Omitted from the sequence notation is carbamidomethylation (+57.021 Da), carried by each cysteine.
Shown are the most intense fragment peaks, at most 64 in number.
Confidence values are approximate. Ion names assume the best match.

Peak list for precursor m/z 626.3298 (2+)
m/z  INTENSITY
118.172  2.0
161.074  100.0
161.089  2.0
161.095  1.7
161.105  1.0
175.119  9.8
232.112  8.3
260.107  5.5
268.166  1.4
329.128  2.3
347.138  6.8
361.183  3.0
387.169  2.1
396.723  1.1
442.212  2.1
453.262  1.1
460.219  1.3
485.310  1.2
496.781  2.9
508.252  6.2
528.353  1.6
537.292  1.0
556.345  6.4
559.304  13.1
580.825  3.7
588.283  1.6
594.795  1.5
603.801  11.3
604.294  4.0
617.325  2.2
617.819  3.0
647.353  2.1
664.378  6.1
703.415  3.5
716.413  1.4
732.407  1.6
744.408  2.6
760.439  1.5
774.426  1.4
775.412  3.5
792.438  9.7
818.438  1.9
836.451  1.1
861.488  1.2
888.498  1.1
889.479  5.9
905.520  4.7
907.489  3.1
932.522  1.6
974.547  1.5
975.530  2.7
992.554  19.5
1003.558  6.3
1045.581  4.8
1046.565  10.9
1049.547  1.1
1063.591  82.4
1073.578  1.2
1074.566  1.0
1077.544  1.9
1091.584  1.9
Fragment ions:
a1 161.074
y1 175.119
a2 232.112
b2 260.107
b3-H2O 329.128
b3 347.138
y3 361.183
y6++ 396.723
b4-H2O 442.212
y7++ 453.262
b4 460.219
internal SIQK(me2) 485.310
y8++ 496.781
y4 508.252
b5 588.283
precursor-H2O++ 617.325
precursor-NH3++ 617.819
y5-NH3 647.353
y5 664.378
a6 716.413
b6 744.408
y6-H2O 774.426
y6-NH3 775.412
y6 792.438
y7-NH3 888.498
y7 905.520
y8-H2O 974.547
y8-NH3 975.530
y8 992.554
y9-H2O 1045.581
y9-NH3 1046.565
a9 1049.547
y9 1063.591
b9 1077.544
Proposed peptide: (me2)-CASIQK(me2)FGER
Probability: 45%
Lower-ranked matches: (me2)-CASLQK(me2)FGER [45%]
Leucine and isoleucine cannot be told apart here.
Precursor neutral mass: 1250.645 Da

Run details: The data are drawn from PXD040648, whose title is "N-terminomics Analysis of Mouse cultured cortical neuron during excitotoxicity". The sample was prepared from Mus musculus. Conditions of this sample: strain: C57BL/6; material: primary cortical neurons (embryonic, 7 days in vitro); medium: neurobasal medium with B27; extract: N-terminal peptide enrichment (TAILS); fraction: fraction 1. The peptides come from proteins digested with trypsin. For these measurements the instrument was LTQ Orbitrap and fragmentation was done by HCD.